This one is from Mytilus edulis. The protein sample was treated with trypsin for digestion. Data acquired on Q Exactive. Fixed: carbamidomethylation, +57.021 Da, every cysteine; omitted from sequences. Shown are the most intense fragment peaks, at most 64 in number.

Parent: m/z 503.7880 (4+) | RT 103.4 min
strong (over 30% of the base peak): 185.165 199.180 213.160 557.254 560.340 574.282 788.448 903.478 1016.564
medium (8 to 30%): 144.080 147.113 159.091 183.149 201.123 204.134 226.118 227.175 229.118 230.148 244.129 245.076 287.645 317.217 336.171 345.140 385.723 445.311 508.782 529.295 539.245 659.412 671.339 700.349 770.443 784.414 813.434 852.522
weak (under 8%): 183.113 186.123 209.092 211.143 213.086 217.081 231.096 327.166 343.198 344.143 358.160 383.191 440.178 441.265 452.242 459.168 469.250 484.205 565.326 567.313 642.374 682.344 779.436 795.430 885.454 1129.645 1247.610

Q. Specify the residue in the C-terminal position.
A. Lysine (K).

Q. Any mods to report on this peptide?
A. No reportable modification.

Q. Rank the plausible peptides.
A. TKTENPLVLIDEVDKIGK, probability 0.99

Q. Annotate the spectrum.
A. 147.113 (y1); 183.149 (int PL-28); 185.165 (int LV-28); 186.123 (y2-18); 199.180 (int LI-28); 201.123 (int ID-28); 204.134 (y2); 211.143 (int PL); 213.086 (int TE-18); 213.160 (int LV); 217.081 (int DE-28); 227.175 (int LI); 229.118 (int ID); 230.148 (b2); 231.096 (int TE); 244.129 (int DK); 245.076 (int DE); 287.645 (b5^2); 317.217 (y3); 327.166 (b6-18^2); 336.171 (b6^2); 343.198 (int VDK); 344.143 (int DEV); 345.140 (int TEN); 358.160 (int IDE); 385.723 (y7-18^2); 445.311 (y4); 452.242 (y8^2); 459.168 (int DEVD); 508.782 (y9^2); 557.254 (b5-17); 560.340 (y5); 565.326 (y10^2); 574.282 (b5); 642.374 (y6-17); 659.412 (y6); 671.339 (b6); 770.443 (y7-18); 784.414 (b7); 788.448 (y7); 903.478 (y8); 1016.564 (y9); 1129.645 (y10)

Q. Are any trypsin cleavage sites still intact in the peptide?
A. The chain stayed uncut after K2 and K15, which makes 2.

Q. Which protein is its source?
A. Lon protease homolog, mitochondrial (MEDL_3219, A0A8S3PXH2), residues 673 to 690; the same sequence is also encoded elsewhere (other genes: 1).

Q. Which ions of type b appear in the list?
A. b2, b5, b6 and b7.

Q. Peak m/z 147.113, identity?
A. The m/z 147.113 peak is y1, meaning the last residue (K), charge 1+.